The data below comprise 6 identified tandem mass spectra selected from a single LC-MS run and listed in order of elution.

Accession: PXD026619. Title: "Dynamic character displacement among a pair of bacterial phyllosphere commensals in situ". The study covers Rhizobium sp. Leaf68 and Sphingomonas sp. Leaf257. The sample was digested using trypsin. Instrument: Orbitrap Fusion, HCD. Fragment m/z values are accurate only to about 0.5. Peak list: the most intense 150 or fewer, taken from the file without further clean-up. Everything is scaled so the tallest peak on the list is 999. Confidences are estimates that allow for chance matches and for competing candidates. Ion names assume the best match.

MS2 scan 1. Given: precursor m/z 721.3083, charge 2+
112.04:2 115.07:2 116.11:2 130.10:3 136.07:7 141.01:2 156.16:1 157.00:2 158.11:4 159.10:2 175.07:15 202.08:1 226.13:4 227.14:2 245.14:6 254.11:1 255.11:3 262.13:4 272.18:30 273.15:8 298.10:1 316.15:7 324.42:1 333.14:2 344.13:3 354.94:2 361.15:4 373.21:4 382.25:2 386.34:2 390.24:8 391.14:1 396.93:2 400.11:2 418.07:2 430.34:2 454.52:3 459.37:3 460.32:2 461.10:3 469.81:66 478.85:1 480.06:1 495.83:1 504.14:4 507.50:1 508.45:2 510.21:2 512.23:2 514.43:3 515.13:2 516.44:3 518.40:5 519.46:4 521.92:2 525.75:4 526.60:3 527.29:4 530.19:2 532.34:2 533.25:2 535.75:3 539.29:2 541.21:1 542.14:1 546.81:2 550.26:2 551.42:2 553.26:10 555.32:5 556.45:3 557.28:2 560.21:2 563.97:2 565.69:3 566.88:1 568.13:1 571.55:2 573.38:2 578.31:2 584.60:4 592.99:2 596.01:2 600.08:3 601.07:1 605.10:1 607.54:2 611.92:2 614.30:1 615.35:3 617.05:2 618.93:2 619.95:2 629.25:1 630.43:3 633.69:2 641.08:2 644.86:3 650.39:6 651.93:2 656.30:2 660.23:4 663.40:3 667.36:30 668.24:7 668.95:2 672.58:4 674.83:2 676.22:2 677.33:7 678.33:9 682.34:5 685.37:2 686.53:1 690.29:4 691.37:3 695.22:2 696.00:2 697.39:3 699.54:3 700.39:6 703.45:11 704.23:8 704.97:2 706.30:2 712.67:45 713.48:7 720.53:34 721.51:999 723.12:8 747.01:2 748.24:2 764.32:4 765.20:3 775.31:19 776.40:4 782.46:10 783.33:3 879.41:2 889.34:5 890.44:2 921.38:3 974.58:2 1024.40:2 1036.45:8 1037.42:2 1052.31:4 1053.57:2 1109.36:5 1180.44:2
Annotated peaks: b1 112.04, immonium Y 136.07, y1-NH3 158.11, y1 175.07, y2-NH3 245.14, y2 262.13, y3-NH3 316.15, y3 333.14, y4-NH3 373.21, y4 390.24, y4 isotope 391.14, y5 553.26, b10++ 555.32, y6-NH3 650.39, b6 660.23, y6 667.36, y6 isotope 668.24, p-H2O++ 712.67, y7-H2O 764.32, b7 775.31, b7 isotope 776.40, y7 782.46, y7 isotope 783.33, b8 889.34, b8 isotope 890.44, b10 1109.36, b11 1180.44
Proposed peptide: [Gln->pyro-Glu]-QGYDRGDNYGASR
Certainty: confident, 99%
Chemical formula: C59H84N20O23; Theoretical neutral mass: 1440.6018 Da; Precursor mass error: +0.2 ppm; Cleavages seen: 8 of 12

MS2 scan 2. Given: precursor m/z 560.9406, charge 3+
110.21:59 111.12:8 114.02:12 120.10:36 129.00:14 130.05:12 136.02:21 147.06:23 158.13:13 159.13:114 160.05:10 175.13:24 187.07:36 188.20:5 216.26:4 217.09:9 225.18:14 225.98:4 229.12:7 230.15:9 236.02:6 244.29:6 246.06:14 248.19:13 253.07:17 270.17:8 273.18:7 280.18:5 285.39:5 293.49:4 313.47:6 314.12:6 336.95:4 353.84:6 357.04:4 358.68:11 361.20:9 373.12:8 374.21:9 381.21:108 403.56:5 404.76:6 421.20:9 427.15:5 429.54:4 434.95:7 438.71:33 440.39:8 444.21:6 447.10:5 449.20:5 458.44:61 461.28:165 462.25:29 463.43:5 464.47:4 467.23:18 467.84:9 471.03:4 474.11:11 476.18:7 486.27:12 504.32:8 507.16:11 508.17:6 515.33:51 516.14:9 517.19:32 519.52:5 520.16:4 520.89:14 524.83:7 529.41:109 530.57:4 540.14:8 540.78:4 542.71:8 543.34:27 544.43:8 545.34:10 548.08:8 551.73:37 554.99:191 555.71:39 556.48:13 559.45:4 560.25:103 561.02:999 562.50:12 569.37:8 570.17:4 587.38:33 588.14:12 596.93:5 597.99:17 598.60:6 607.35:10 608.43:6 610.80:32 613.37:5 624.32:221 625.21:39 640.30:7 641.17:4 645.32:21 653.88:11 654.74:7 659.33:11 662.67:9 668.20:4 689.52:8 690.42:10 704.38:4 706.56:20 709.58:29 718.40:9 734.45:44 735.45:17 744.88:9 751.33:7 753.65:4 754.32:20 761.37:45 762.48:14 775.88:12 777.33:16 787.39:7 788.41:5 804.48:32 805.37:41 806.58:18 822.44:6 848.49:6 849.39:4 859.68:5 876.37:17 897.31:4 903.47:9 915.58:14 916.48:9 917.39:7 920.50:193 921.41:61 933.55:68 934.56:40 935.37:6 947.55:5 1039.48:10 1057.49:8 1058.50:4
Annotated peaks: immonium H 110.21, immonium F 120.10, immonium Y 136.02, y1 175.13, b2 270.17, y3 374.21, y6++ 381.21, y7++ 438.71, y4 461.28, y4 isotope 462.25, b4 486.27, b9++ 529.41, p-H2O+++ 554.99, b5-H2O 569.37, b5-H2O isotope 570.17, b5 587.38, b10++ 610.80, y5 624.32, y5 isotope 625.21, b11-H2O++ 645.32, y12++ 706.56, b12-H2O++ 709.58, b6 734.45, b6 isotope 735.45, b13++ 754.32, y6 761.37, y6 isotope 762.48, b7 805.37, y7 876.37, b8 920.50, b8 isotope 921.41, y8 947.55, b9 1057.49, b9 isotope 1058.50
Proposed peptide: IRSETFADHYSQAR
Certainty: confident, 99%
Chemical formula: C72H109N23O24; Theoretical neutral mass: 1679.8016 Da; Precursor mass error: -1.0 ppm; Cleavages seen: 10 of 13; Protein: Catalase (HKX05_19820, A0A7Y7QYC4)

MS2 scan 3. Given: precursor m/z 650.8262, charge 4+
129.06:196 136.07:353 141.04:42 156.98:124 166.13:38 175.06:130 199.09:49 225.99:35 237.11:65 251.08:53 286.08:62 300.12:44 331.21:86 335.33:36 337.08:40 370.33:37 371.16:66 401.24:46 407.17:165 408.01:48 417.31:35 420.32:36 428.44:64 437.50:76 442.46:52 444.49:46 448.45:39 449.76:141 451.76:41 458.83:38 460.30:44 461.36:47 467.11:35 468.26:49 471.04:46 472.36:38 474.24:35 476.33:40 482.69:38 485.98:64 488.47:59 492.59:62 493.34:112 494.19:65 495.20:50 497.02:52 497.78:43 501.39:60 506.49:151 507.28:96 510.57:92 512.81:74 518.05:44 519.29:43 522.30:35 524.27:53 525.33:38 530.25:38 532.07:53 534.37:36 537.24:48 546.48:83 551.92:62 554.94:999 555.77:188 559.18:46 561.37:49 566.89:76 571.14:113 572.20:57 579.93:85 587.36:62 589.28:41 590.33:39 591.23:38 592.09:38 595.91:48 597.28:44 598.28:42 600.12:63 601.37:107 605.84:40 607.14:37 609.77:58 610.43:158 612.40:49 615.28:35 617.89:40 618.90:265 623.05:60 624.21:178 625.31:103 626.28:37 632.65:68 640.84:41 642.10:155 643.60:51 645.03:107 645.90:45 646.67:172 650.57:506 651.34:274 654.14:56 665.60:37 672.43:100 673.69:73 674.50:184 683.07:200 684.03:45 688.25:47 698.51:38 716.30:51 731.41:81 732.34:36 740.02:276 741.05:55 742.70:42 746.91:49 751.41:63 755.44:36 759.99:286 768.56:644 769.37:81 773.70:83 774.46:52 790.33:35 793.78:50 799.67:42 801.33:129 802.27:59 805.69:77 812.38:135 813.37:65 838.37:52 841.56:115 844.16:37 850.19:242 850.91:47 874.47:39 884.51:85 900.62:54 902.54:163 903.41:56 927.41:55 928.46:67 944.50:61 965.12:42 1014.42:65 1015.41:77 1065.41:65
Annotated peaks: immonium Y 136.07, y1-H2O 156.98, y1 175.06, y2 331.21, y3 460.30, y8++ 506.49, y9++ 554.94, b5 571.14, b5 isotope 572.20, b11++ or y10++ 618.90, p-H2O++++ 646.67, y5 672.43, y11++ or b12++ 683.07, y12++ 740.02, y13++ 768.56, b7 801.33, b7 isotope 802.27, y14++ 850.19, b8 902.54, b8 isotope 903.41, b9 1065.41
Proposed peptide: ADERVTETYGNQQPHTTVIERR
Certainty: confident, 99%
Chemical formula: C108H174N36O39; Theoretical neutral mass: 2599.2739 Da; Precursor mass error: +0.7 ppm; Cleavages seen: 11 of 21; Protein: Uncharacterized protein (NS258_17960, A0A147J3V1)

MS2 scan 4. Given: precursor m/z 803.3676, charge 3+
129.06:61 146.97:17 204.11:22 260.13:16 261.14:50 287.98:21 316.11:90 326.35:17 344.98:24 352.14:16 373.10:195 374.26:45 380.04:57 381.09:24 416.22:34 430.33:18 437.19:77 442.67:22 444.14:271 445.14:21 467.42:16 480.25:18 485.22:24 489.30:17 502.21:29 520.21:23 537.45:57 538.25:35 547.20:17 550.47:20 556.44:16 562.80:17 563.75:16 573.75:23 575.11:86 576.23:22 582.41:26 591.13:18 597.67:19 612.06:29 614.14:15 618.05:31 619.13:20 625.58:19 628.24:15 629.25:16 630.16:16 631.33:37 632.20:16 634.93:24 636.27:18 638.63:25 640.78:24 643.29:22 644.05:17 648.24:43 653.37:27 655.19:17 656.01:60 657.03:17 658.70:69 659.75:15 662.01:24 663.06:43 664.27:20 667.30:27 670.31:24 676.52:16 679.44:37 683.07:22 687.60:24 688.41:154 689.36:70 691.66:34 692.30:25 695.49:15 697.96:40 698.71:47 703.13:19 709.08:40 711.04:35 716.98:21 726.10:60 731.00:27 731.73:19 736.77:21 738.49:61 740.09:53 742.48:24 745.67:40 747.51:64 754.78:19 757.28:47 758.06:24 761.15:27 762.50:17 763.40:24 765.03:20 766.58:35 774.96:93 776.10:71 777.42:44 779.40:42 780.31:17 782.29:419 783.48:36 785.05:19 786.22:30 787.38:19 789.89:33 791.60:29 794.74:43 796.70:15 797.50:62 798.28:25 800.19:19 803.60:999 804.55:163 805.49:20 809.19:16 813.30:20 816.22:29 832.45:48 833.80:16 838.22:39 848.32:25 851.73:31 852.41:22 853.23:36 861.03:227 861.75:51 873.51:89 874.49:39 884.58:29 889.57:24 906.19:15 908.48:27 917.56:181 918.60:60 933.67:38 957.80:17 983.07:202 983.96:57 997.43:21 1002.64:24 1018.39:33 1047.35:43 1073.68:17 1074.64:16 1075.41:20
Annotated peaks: y2 204.11, y3 261.14, b3 316.11, b4 373.10, y4 374.26, a5 416.22, b5 444.14, b5 isotope 445.14, y11++ 537.45, b6 575.11, b6 isotope 576.23, y6 631.33, y6 isotope 632.20, y19+++ 656.01, y7 688.41, y7 isotope 689.36, y14++ 711.04, y15++ 774.96, y16++ 832.45, y17++ or b17++ 861.03, y9 873.51, y9 isotope 874.49, y18++ 917.56, y19++ 983.07, b11 1075.41
Proposed peptide: [Gln->pyro-Glu]-QGM[Oxidation]GAMLGDKSMEAEGKGEQLGGK
Certainty: confident, 99%
Chemical formula: C97H162N28O37S3; Theoretical neutral mass: 2407.0818 Da; Precursor mass error: -0.3 ppm; Cleavages seen: 15 of 23; Protein: CsbD family protein (N4G62_04240, A0ABU5LMS8)

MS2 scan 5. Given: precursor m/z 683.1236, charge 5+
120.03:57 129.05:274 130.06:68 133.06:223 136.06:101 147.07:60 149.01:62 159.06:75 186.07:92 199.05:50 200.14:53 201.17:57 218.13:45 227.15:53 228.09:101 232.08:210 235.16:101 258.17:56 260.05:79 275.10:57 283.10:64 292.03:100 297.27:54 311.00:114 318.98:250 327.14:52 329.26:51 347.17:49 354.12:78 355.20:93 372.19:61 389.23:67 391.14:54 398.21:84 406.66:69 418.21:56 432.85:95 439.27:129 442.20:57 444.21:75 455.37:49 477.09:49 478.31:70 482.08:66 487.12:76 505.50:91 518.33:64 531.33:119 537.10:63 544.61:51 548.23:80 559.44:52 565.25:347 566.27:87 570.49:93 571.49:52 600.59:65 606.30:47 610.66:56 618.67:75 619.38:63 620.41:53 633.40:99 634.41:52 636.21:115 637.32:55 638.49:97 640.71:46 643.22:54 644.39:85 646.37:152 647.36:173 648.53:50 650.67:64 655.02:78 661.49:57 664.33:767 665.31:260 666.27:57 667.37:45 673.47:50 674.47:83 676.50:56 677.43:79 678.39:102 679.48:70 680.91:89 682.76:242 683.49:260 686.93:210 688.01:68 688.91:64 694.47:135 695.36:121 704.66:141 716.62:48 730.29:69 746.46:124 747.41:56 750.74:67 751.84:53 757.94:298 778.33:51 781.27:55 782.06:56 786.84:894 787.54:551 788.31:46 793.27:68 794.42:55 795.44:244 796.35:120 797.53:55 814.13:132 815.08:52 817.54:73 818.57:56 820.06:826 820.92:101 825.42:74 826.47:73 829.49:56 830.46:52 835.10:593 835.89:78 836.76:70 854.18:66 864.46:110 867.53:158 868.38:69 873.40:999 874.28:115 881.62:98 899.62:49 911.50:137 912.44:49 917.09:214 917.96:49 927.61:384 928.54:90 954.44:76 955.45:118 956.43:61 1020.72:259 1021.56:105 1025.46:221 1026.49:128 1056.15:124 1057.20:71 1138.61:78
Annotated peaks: immonium F 120.03, y1 147.07, immonium W 159.06, y2 218.13, y3 275.10, b3 354.12, y4 389.23, b8++ 398.21, y5 518.33, b6 565.25, b6 isotope 566.27, b7-H2O 646.37, b7-NH3 647.36, b7-NH3 isotope 648.53, b7 664.33, b7 isotope 665.31, y6 678.39, y18+++ or b19+++ 680.91, b13++ or y12++ 686.93, y19+++ 704.66, y20+++ 757.94, y21+++ or y14++ 786.84, b8 795.44, b8 isotope 796.35, y22+++ or b23+++ 820.06, y7 825.42, y15++ 835.10, y23+++ 873.40, y24+++ 917.09, y17++ 927.61, y8 954.44, b9 955.45, y18++ or b19++ 1020.72, y9 1025.46, y9 isotope 1026.49, y19++ 1056.15, y10 1138.61
Proposed peptide: [Gln->pyro-Glu]-QNKPGGVMC[Carbamidomethyl]VSC[Carbamidomethyl]AWGKPAKPHIAEFC[Carbamidomethyl]ENGAK
Certainty: confident, 99%
Chemical formula: C147H227N43O43S4; Theoretical neutral mass: 3410.5781 Da; Precursor mass error: +1.0 ppm; Cleavages seen: 19 of 30

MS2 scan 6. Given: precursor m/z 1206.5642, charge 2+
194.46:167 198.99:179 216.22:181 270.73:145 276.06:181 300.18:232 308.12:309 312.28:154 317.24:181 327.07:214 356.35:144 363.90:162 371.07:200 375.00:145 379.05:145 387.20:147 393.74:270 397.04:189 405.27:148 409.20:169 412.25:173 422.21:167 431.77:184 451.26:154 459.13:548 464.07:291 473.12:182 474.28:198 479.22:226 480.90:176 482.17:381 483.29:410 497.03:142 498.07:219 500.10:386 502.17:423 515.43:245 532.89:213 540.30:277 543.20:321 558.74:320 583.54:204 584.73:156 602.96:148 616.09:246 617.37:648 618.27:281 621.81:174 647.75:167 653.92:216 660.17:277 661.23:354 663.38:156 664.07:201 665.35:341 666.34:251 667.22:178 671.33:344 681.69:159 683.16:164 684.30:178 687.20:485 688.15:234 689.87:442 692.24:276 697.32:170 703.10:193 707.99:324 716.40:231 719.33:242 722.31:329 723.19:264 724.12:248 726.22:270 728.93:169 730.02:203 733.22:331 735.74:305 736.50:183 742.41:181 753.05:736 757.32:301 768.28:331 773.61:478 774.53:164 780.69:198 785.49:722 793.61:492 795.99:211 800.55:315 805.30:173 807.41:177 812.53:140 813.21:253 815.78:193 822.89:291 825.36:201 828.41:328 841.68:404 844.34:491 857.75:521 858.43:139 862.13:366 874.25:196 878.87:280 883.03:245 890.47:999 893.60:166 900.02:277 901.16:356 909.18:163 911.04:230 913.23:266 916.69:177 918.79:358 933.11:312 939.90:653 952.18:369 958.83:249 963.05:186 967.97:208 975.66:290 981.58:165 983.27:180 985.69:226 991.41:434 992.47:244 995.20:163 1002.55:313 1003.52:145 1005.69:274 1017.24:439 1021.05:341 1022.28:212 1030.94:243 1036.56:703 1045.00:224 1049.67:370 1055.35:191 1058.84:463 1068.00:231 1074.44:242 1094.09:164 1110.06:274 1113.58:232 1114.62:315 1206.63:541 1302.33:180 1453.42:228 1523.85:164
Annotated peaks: b3 387.20, y4-NH3 405.27, y4 422.21, a4 474.28, b4 502.17, b5 617.37, b5 isotope 618.27, y6 665.35, b6 716.40, y7 722.31, y8 793.61, b7 844.34, y9 890.47, b9 1058.84
Proposed peptide: RDDDDVKITEYTAPAGGWGSMK
Certainty: confident, 99%
Chemical formula: C103H158N28O37S; Theoretical neutral mass: 2411.1063 Da; Precursor mass error: +3.1 ppm; Cleavages seen: 11 of 21